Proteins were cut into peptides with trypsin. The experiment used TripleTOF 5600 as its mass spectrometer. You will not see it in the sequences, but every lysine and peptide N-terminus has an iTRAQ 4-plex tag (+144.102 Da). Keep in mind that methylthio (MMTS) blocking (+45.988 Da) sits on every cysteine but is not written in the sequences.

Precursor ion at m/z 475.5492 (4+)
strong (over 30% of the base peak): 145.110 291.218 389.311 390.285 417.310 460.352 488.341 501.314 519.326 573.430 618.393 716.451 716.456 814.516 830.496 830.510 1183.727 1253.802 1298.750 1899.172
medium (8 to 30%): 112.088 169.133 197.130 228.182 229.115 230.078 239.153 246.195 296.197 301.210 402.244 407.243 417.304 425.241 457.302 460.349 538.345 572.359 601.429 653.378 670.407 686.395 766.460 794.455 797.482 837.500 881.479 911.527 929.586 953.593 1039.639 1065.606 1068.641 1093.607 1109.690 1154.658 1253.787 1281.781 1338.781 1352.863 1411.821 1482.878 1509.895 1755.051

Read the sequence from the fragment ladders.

Precursor m/z 475.5492, charge 4+, neutral mass 1898.168 Da.

The y-ion series, read from the C-terminus, with a start of 19.018 (water plus a proton):
y1 291.218: +272.200 = K(+144.10)
y2 390.285: +99.067 = V
y3 519.326: +129.041 = E
y4 618.393: +99.067 = V
y6 814.516: +196.123 = a gap consistent with P + V
y ion 1183.727: +369.211 = a stretch that the mass alone does not identify
y ion 1298.750: +115.023 = D
y ion 1411.821: +113.071 = L/I
y ion 1482.878: +71.057 = A
From the final y ion to the full peptide (MH+): 416.30 = K(+144.10) with the terminal +144.10

Starting from a proton (1.007), the b series reads from the N-terminus:
b1 417.304: +416.297 = K(+144.10) with the terminal +144.10
b2 488.341: +71.037 = A
b3 601.429: +113.088 = L/I
b4 716.456: +115.027 = D
b5 830.496: +114.040 = N
b ion 1281.781: +451.285 = a stretch that the mass alone does not identify
b ion 1509.895: +228.114 = a gap consistent with D + L/I, or E + V
The whole peptide (MH+ - H2O) lies 371.27 above the last b ion, matching a gap consistent with K(+144.10) + V

b 830.496 plus y 814.516 differs from the neutral mass plus two protons by 255.17 = a gap consistent with R + V

These steps get as far as KALDN[255.17 Da][196.123 Da]VEVK, leaving the gaps open. L stands for leucine or isoleucine, which have the same mass.

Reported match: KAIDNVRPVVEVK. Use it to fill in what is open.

Gap 255.17 -> VR (255.170)
Gap 196.123 -> PV (196.121)
Calculated mass 1898.168 Da; observed 1898.168 Da.

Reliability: very high, 99%
Ions assigned:
291.218  y1
390.285  y2
519.326  y3
618.393  y4
814.516  y6
1183.727  y9
1298.750  y10
1411.821  y11
1482.878  y12
417.304  b1
488.341  b2
601.429  b3
716.456  b4
830.496  b5
1281.781  b9
1509.895  b11
501.314  y3-H2O
797.482  y6-NH3
953.593  y7-NH3
407.243  b5-NH3²⁺
1068.641  b7-NH3
389.311  a1
460.349  a2
573.430  a3
1253.787  a9
1899.172  p
169.133  int(PV-CO)
197.130  int(PV)
230.078  int(DN)
296.197  int(PVV)
425.241  int(PVVE)
112.088  R-NH3 immonium
145.110  intact tag